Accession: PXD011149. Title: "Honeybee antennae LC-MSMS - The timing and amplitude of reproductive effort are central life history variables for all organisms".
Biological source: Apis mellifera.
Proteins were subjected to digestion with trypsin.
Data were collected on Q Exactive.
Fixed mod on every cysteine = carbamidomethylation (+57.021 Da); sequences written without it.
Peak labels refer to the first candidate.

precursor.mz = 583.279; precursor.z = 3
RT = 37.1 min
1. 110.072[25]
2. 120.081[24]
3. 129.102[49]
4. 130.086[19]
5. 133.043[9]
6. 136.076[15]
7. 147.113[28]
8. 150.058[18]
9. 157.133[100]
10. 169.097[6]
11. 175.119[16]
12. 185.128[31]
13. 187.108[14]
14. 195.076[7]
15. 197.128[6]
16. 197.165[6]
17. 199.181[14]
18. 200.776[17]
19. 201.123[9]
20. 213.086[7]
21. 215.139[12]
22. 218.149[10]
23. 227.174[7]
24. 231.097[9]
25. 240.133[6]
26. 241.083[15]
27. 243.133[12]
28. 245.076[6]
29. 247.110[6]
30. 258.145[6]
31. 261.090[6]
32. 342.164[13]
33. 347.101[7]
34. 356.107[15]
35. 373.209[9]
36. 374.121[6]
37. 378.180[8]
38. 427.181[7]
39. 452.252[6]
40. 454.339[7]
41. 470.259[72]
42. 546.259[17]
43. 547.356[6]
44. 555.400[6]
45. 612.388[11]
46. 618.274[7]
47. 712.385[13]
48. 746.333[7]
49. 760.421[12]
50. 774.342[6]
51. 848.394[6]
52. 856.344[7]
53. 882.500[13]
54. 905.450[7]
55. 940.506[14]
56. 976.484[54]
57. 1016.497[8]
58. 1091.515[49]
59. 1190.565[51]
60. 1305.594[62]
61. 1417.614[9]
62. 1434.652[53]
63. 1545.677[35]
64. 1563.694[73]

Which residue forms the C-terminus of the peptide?
Lysine (K).

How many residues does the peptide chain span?
Length: 15 residues.

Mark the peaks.
129.10 → y1-H2O
130.09 → y1-NH3
133.04 → imm. C(cam)
147.11 → y1
157.13 → a2
185.13 → b2
201.12 → y2-NH3
215.14 → int LE-CO
218.15 → y2
243.13 → int LE
245.08 → int ED
356.11 → int EED-H2O
374.12 → int EED
378.18 → y3
546.26 → y9++
905.45 → y7
976.48 → y8
1091.52 → y9
1417.61 → y12-NH3
1434.65 → y12
1545.68 → y13-H2O
1563.69 → y13

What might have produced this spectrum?
ALEEDVDALREECAK [0.99]

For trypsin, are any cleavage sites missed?
1 missed: after R10.